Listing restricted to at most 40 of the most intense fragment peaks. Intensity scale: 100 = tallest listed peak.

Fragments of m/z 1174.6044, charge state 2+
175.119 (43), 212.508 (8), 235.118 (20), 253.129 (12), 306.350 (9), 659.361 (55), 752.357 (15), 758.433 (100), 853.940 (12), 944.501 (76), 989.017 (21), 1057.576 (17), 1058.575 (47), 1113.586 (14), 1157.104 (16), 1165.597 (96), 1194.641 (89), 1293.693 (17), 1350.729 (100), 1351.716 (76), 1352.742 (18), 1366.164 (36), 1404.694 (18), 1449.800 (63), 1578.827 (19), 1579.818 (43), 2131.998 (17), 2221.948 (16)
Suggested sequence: ELENGNLEVGVHIADVSHFIR (0.99)
Chemical formula: C103H162N30O33
Calculated mass: 2347.1921 Da
Precursor error: +0.9 ppm
Share of listed intensity explained: 68%
Cleavages seen: 11 of 20
Neutral mass: 2347.194 Da
Order taken from the database: E1-E3, N4-L7, A14-D15, S17-I20
Assigned peaks:
* 1350.729 = y12
* 758.433 = y6
* 1165.597 = prec-H2O++
* 1194.641 = y10
* 944.501 = y8
* 1449.800 = y13
* 659.361 = y5
* 175.119 = y1
* 989.017 = y18++
* 1578.827 = y14
* 1404.694 = b13
* 1057.576 = y9
* 1293.693 = y11
* 752.357 = b7-H2O

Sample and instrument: The analysed material came from Homo sapiens. Sample details: strain: LoVo. For digestion, trypsin was used. The data were collected using HCD fragmentation.